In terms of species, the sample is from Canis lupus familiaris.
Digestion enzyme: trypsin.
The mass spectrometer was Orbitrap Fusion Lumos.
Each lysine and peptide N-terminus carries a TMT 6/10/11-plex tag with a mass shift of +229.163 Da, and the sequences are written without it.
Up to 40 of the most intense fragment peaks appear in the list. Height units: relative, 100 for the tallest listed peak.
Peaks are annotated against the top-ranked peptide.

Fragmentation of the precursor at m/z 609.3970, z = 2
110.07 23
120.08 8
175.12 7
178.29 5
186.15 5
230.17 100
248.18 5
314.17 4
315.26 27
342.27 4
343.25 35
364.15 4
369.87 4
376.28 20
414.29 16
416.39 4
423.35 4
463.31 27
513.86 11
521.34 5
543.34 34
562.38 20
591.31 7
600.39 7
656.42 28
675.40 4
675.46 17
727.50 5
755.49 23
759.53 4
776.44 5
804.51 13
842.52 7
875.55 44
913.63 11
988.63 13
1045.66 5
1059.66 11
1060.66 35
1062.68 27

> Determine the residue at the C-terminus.
K = lysine.

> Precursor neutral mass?
By the relation M = (m/z − 1.00728) × 2, M is 1216.779 Da.

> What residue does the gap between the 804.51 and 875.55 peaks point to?
The gap equals 71.04 and corresponds to alanine (A), which has a residue mass of 71.04.

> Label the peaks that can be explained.
230.17 is whole tag; 314.17 is int. AEL; 315.26 is a1; 343.25 is b1; 376.28 is y1; 414.29 is b2; 463.31 is y2; 543.34 is b3; 562.38 is y3; 600.39 is precursor-H2O++; 656.42 is b4; 675.46 is y4; 727.50 is a5; 755.49 is b5; 804.51 is y5; 842.52 is b6; 875.55 is y6

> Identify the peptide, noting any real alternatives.
IAELVSK
Confidence in the match: near certain, 99%

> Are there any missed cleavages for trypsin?
It has none.

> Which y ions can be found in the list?
y1, y2, y3, y4, y5 and y6.